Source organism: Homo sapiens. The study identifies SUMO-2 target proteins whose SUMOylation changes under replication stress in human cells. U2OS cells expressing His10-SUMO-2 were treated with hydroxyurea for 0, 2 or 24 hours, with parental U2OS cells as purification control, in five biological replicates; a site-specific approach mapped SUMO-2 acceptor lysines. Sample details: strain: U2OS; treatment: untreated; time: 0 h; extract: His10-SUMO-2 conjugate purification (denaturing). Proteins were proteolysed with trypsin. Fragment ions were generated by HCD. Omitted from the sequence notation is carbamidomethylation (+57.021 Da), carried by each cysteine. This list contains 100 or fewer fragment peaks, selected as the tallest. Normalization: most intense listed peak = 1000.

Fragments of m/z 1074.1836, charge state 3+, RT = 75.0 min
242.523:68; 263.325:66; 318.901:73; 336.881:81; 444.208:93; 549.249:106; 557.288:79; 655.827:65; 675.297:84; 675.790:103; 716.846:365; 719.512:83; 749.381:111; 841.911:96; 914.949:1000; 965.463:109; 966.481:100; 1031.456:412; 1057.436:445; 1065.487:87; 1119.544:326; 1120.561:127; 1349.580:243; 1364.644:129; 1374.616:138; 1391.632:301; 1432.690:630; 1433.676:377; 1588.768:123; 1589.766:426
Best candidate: AEFPSSGSNSVLNTPPTTPESPSSVTVTEGSR via the M+1 peak
Certainty: 60%
Peaks accounted for: 716.85 [y14++] | 749.38 [y7] | 914.95 [y18++] | 965.46 [y19++] | 1119.54 [y11] | 1374.62 [b14-NH3] | 1391.63 [b14] | 1432.69 [y14]